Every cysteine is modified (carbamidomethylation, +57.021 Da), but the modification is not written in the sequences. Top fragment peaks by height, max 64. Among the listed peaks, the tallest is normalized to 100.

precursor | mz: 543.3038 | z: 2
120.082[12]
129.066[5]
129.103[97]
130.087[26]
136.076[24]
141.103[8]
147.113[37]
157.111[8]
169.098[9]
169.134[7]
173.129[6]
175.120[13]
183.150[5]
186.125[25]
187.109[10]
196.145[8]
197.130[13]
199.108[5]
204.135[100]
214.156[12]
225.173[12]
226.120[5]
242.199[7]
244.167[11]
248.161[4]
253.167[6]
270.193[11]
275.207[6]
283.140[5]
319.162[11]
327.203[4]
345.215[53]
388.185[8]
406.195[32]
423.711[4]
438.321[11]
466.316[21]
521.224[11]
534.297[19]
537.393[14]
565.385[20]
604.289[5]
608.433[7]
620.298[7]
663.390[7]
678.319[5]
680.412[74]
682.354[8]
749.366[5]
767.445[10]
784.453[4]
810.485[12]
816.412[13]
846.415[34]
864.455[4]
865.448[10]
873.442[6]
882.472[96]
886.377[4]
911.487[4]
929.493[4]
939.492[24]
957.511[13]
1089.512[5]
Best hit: RLPVVDSDGK [99%]
Formula: C46H80N14O16 | Explained intensity: 69% | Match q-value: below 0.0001 | Residues whose order the peaks leave open: P3-V4
Assignments: 129.103 (y1-H2O), 130.087 (y1-NH3), 147.113 (y1), 169.134 (internal-PV-CO), 186.125 (y2-H2O), 187.109 (y2-NH3), 197.130 (internal-PV), 204.135 (y2), 242.199 (a2), 253.167 (b2-NH3), 270.193 (b2), 319.162 (y3), 388.185 (y4-H2O), 406.195 (y4), 438.321 (a4), 466.316 (b4), 521.224 (y5), 534.297 (precursor-H2O 2+), 537.393 (a5), 565.385 (b5), 620.298 (y6), 663.390 (b6-NH3), 680.412 (b6), 767.445 (b7), 816.412 (y8), 864.455 (b8-H2O), 865.448 (b8-NH3), 882.472 (b8), 911.487 (y9-H2O), 929.493 (y9), 939.492 (b9)

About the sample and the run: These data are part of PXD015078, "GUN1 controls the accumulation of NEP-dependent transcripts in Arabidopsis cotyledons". Material from Arabidopsis thaliana was analysed. Digest: trypsin. For these measurements the instrument was Q Exactive.